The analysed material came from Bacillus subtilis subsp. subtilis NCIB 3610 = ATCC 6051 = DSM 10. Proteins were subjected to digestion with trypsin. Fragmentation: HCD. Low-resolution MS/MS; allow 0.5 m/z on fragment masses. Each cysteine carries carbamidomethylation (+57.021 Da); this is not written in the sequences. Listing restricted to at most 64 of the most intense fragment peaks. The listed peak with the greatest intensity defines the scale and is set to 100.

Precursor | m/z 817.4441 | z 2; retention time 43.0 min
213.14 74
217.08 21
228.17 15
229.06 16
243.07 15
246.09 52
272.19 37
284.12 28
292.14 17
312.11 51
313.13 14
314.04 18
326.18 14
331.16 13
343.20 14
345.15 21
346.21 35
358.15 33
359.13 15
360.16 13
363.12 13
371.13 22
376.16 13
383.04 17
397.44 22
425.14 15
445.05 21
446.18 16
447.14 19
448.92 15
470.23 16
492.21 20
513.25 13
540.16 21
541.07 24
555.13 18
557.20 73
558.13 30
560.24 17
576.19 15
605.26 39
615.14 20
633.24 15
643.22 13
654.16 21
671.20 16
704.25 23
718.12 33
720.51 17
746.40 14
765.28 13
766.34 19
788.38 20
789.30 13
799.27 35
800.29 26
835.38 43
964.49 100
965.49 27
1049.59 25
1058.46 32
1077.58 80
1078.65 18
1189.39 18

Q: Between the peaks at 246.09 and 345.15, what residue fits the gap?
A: The distance between the peaks is 99.06, which fits the residue mass of valine (V), 99.07.

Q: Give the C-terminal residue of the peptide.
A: That is lysine (K).

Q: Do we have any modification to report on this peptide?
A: None.

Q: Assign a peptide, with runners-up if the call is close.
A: RTYVSIDEIPDVVK
Conf.: 99%

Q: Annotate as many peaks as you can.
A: y2 (246.09) | y3 (345.15) | y5 (557.20) | y7 (799.27) | b6 (720.51) | b7 (835.38) | b8 (964.49) | b9 (1077.58) | y2-H2O (228.17) | y2-NH3 (229.06) | y5-NH3 (540.16) | a4 (492.21) | y5 isotope (558.13) | b8 isotope (965.49) | b9 isotope (1078.65)